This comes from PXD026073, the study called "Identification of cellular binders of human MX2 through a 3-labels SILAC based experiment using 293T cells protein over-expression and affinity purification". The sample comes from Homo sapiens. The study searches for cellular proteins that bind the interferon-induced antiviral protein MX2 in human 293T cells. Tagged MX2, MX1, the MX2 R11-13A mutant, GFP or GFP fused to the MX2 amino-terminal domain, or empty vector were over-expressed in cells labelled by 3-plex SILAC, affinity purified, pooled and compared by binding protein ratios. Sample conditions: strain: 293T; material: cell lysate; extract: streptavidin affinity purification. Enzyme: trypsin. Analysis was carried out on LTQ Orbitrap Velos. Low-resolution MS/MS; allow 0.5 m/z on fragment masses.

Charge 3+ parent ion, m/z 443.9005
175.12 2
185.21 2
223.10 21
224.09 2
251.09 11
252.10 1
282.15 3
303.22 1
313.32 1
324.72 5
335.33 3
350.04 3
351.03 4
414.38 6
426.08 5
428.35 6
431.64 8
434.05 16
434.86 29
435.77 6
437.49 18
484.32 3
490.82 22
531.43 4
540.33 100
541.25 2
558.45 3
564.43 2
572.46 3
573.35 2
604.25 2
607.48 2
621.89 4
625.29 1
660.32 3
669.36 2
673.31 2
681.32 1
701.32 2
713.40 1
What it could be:
1. SYVSEK(+8.01)DVTSAK(+8.01) | almost certain
Calculated mass: 1328.6795 Da | Explained intensity: 58% | Cleavages seen: 5 of 11 | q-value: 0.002 | From protein: Leucine-rich PPR motif-containing protein, mitochondrial (LRPPRC, P42704) | Residues: 1327-1338 | Organism: Homo sapiens | Measured neutral mass: 1328.680 Da | Order not fixed by the main ion series: E5-V8, T9-K12
Fragment annotation: y10++ (540.33), y9++ (490.82), a2 (223.10), b4 (437.49), b2 (251.09), y4 (414.38), y11++ (621.89)